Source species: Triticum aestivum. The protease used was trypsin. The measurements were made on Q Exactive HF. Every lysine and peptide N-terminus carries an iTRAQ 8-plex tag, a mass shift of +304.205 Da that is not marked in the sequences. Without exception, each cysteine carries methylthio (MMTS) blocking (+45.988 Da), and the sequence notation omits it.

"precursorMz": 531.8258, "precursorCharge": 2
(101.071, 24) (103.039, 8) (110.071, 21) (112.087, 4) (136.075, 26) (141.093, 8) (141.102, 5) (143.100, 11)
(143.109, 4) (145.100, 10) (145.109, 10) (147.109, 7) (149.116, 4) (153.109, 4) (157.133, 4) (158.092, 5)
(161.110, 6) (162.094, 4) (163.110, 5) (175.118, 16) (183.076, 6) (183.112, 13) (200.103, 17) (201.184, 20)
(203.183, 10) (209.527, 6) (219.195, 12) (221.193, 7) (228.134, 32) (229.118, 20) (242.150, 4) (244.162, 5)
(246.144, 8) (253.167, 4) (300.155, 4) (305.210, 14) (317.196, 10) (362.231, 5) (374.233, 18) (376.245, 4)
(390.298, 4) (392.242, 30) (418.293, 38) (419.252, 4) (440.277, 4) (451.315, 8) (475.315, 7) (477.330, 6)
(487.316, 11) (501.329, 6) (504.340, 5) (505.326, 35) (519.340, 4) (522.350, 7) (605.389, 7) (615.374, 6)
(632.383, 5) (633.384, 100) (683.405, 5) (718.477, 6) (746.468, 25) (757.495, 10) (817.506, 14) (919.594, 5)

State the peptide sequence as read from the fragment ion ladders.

The 2+ precursor at m/z 531.8258 corresponds to a neutral mass of 1061.637 Da.

From the N-terminus, the b series, with one proton (1.007) as its origin:
b1 392.242: +391.235 = S with the terminal +304.21
b2 505.326: +113.084 = L/I
b3 633.384: +128.058 = Q
b4 746.468: +113.084 = L/I
b5 817.506: +71.038 = A
Between the last b ion and the whole peptide (MH+ - H2O): 227.13 = possibly A + R, or L/I + N, or Q + V (order not shown)

That gives SLQLA[gap 227.13]; these steps do not settle the rest. Any L could be I.

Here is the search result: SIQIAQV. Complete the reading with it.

Gap 227.13 -> QV (227.127)
The peptide's calculated mass is 1061.639 Da.

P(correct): 98%
Labelled peaks: [(246.144, "y2"), (392.242, "b1"), (505.326, "b2"), (633.384, "b3"), (746.468, "b4"), (817.506, "b5"), (228.134, "y2-H2O"), (229.118, "y2-NH3"), (300.155, "y3-NH3"), (487.316, "b2-H2O"), (615.374, "b3-H2O"), (477.330, "a2"), (605.389, "a3"), (718.477, "a4"), (101.071, "imm(Q)"), (305.210, "tag ion")]